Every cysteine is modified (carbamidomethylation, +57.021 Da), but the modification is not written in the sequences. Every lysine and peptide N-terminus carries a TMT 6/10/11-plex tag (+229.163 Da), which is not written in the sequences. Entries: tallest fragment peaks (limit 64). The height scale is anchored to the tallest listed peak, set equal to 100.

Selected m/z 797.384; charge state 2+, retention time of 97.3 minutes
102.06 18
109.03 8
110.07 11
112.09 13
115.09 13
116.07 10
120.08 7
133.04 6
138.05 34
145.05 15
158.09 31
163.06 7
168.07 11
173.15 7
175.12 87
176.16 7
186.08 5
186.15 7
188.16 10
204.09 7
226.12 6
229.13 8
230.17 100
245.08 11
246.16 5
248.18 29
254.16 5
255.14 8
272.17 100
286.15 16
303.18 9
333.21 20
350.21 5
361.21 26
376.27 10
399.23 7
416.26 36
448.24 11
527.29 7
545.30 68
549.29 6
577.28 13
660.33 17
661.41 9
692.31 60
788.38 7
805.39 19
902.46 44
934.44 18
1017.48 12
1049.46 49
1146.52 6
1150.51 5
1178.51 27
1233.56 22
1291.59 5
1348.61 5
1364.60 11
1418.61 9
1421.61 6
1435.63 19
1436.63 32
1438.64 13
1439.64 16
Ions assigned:
102.06	immonium E
112.09	immonium R-NH3
158.09	y1-NH3
175.12	y1
229.13	y2-NH3
230.17	intact tag
245.08	internal ED
246.16	y2
286.15	y3-NH3
303.18	y3
333.21	a1
361.21	b1
399.23	y4-NH3
416.26	y4
448.24	b2
527.29	y5-H2O
545.30	y5
549.29	a3
577.28	b3
660.33	y6
692.31	b4
788.38	parent-H2O²⁺
805.39	b5
902.46	y8
934.44	b6
1017.48	y9
1049.46	b7
1146.52	y10
1150.51	a8
1178.51	b8
1233.56	y11
1291.59	b9
1348.61	b10
ID: MSEDLEDELGAR
Estimated confidence: 0.99
Close rivals: none in contention
Modified residues: only the fixed ones
Intensity explained: 64%
Bond coverage: 11 of 11
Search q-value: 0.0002
From protein: Coiled-coil domain-containing protein 102A (Ccdc102a, Q3TMW1)
Taxon: Mus musculus

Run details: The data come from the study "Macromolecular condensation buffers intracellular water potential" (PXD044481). Sample organism: Mus musculus. Recorded for this sample: material: primary lung fibroblasts; tmt channels: control, hypoosmotic, hyperosmotic, low temperature, high temperature (duplicates) mixed in one run. Peptides were generated by digestion with trypsin. Acquired on Q Exactive with HCD.